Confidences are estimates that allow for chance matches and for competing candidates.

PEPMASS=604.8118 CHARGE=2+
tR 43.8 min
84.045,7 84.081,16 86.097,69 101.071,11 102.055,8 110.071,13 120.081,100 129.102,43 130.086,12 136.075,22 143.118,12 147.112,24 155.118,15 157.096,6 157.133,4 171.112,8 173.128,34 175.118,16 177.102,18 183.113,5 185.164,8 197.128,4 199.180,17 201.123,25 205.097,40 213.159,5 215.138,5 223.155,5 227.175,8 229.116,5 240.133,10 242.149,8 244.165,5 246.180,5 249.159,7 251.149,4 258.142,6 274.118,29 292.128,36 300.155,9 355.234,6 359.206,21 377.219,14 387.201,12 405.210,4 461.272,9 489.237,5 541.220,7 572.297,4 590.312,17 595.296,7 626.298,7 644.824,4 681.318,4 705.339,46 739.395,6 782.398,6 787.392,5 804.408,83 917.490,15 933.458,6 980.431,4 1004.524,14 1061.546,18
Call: FGSIVDENTVK - confident, 99%
Modifications: none | Order not shown by the fragments: N8-T9
Peak identities: {"imm(E-H2O)": 84.045, "imm(K-NH3)": 84.081, "imm(L/I)": 86.097, "imm(E)": 102.055, "imm(F)": 120.081, "y1-H2O+": 129.102, "y1-NH3+": 130.086, "y1+": 147.112, "int(SI-CO)": 173.128, "a2+": 177.102, "int(SI-H2O)": 183.113, "int(IV-CO)": 185.164, "int(SI)": 201.123, "b2+": 205.097, "int(IV)": 213.159, "int(GSI-H2O)": 240.133, "y2+": 246.180, "int(GSI)": 258.142, "b3-H2O+": 274.118, "b3+": 292.128, "a4+": 377.219, "b4-H2O+": 387.201, "b4+": 405.210, "y4+": 461.272, "y5-H2O+": 572.297, "y5+": 590.312, "y6+": 705.339, "y7+": 804.408, "y8+": 917.490, "y9+": 1004.524, "y10+": 1061.546}

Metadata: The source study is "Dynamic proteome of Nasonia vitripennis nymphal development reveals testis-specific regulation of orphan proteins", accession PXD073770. Organism of origin: Nasonia vitripennis. Proteins were subjected to digestion with trypsin. Acquired on Q Exactive HF.